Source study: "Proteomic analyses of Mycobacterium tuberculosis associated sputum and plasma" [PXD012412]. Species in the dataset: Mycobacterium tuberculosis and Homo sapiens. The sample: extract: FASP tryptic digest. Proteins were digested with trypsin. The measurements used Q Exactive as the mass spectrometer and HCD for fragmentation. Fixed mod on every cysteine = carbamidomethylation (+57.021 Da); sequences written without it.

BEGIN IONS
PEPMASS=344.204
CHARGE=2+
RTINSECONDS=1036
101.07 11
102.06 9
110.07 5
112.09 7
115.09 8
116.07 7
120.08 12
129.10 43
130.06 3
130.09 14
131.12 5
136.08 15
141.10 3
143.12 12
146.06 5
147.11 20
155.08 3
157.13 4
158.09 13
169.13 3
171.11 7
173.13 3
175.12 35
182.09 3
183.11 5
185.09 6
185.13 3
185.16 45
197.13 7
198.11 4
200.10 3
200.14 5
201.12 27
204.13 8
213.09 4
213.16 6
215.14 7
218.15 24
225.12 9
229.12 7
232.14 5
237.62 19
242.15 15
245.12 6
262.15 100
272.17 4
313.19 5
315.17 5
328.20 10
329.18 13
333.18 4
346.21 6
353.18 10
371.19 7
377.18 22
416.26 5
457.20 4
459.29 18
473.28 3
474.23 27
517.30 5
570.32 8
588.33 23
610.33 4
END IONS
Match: GLAVEAK [45%] or VAALDAK [10%]
The fragments do not clearly separate these candidates.
Neutral mass: 686.393 Da
Marked peaks (first sequence):
- 102.06: imm. E
- 129.10: y1-H2O
- 130.09: y1-NH3
- 143.12: a2
- 147.11: y1
- 171.11: b2
- 200.14: y2-H2O
- 201.12: y2-NH3
- 218.15: y2
- 242.15: b3
- 329.18: y3-H2O
- 517.30: y5